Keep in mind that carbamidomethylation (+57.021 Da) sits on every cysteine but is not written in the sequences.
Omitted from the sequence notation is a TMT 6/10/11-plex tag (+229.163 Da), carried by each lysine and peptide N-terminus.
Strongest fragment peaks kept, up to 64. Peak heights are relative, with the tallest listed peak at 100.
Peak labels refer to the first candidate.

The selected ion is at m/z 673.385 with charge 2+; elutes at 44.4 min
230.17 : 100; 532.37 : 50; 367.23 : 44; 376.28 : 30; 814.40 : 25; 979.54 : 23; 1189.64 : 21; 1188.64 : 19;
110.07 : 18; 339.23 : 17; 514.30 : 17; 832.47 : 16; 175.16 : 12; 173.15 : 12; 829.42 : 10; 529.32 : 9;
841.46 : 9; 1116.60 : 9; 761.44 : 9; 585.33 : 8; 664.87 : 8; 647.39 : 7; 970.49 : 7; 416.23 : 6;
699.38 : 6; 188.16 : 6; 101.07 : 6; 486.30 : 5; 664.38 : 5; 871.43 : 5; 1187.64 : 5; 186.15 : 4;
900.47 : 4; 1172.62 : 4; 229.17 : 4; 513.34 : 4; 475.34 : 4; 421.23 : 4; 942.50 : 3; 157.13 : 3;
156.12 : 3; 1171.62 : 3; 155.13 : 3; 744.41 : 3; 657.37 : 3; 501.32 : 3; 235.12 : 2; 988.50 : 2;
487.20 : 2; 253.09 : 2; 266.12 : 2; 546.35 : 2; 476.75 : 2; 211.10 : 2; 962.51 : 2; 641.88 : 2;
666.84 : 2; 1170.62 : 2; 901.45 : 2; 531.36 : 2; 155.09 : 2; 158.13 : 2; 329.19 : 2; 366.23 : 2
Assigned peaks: 376.28 y1 +K; 475.34 y2 +V; 532.37 y3 +G; 647.39 y4 +D; 761.44 y5 +N; 832.47 y6 +A; 979.54 y7 +F; 367.23 b1 +H; 514.30 b2 +F; 585.33 b3 +A; 699.38 b4 +N; 814.40 b5 +D; 871.43 b6 +G; 970.49 b7 +V; 744.41 y5-NH3; 962.51 y7-NH3; 476.75 b7-H2O++; 339.23 a1; 486.30 a2; 942.50 a7; 664.38 precursor-H2O++; 664.87 precursor-NH3++; 110.07 imm. H; 230.17 intact tag
Top candidate: HFANDGVK 0.99
Modified residues: only the fixed ones | Chemical formula: C55[13C]8H98N14[15N]2O16 | Matched intensity: 68% | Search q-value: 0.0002 | Organism: Canis lupus | Neutral mass: 1344.755 Da

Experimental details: Species: Canis lupus. The sample: material: serum. Protease: trypsin. Data acquired on Q Exactive.